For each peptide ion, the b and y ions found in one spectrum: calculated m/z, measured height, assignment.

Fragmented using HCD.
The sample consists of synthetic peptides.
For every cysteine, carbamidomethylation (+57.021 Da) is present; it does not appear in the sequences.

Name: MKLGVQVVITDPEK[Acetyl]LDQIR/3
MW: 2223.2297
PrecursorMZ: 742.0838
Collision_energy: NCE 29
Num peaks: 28
175.119 9 y1
260.143 5 b2
288.203 4 y2
373.227 3 b3
378.725 7 b7^2+
407.743 4 y6^2+
416.262 14 y3
428.260 7 b8^2+
520.790 100 y8^2+
529.317 5 b5
531.289 30 y4
578.304 6 y9^2+
628.828 3 y10^2+
644.373 35 y5
657.375 9 b6
756.444 23 b7
814.478 27 y6
855.512 28 b8
926.512 1 y16^2+
943.521 12 y7
968.596 10 b9
1040.573 59 y8
1069.644 4 b10
1155.600 15 y9
1184.671 22 b11
1256.648 12 y10
1369.732 7 y11
1410.766 2 b13

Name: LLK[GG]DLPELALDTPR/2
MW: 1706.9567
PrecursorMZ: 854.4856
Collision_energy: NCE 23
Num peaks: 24
227.175 2 b2
272.172 7 y2
373.219 12 y3
469.313 30 b3
488.246 8 y4
584.340 17 b4
601.330 10 y5
672.367 10 y6
697.424 54 b5
741.402 71 y12^2+
785.452 7 y7
794.477 2 b6
797.944 19 y13^2+
914.494 4 y8
923.520 4 b7
1011.547 100 y9
1036.604 8 b8
1107.641 6 b9
1124.631 21 y10
1220.725 6 b10
1239.658 41 y11
1335.752 8 b11
1436.800 4 b12
1481.796 2 y12

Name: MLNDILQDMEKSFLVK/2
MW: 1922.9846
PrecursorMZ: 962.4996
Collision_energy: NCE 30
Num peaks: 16
147.113 31 y1
245.132 18 b2
246.181 14 y2
359.175 12 b3
474.202 73 b4
587.286 40 b5
593.366 11 y5
783.416 10 y13^2+
840.437 43 y14^2+
896.979 16 y15^2+
1096.571 47 y9
1203.538 10 b10
1224.629 77 y10
1331.633 11 b11
1337.713 100 y11
1565.824 11 y13

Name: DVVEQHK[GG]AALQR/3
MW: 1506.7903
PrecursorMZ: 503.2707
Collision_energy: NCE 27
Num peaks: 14
175.119 2 y1
215.103 19 b2
303.178 1 y2
314.171 3 b3
400.741 1 y6^2+
416.262 3 y3
469.270 7 y7^2+
487.299 5 y4
533.299 6 y8^2+
558.336 7 y5
597.821 27 y9^2+
647.355 100 y10^2+
800.474 3 y6
937.533 1 y7